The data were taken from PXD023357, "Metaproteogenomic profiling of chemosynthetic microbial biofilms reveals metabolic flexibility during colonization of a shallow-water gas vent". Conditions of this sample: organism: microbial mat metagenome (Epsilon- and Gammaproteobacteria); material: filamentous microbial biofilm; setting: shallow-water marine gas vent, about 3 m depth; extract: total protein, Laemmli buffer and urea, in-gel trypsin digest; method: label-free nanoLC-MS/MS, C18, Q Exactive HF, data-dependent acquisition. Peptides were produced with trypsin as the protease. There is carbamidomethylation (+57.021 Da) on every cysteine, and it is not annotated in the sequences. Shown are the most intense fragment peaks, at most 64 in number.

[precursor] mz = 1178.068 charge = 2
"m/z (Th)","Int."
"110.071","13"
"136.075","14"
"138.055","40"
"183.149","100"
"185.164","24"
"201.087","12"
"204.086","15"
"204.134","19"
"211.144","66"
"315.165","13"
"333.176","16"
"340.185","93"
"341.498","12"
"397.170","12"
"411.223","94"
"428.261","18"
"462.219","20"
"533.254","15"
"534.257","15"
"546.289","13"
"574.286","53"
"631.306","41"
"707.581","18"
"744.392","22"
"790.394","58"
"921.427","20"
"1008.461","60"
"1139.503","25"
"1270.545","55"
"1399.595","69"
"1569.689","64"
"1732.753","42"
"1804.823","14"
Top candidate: VLPIEAYGIEMMSMGSLAEEGK (confidence 0.99)
Mods: none; Elemental formula: C102H167N23O34S3; Explained intensity: 83%; Cleavages seen: 12 of 21; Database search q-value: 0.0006; Residues whose order the peaks leave open: V1-A6, G8-I9, G15-L17, G21-K22
Ions assigned: 204.134 (y2) | 333.176 (y3) | 462.219 (y4) | 533.254 (y5) | 790.394 (y8) | 921.427 (y9) | 1008.461 (y10) | 1139.503 (y11) | 1270.545 (y12) | 1399.595 (y13) | 1569.689 (y15) | 1732.753 (y16) | 315.165 (y3-H2O) | 185.164 (a2) | 183.149 (internal LP-CO) | 201.087 (internal EA) | 211.144 (internal LP) | 340.185 (internal PIE) | 411.223 (internal PIEA) | 574.286 (internal PIEAY) | 631.306 (internal PIEAYG) | 136.075 (imm Y)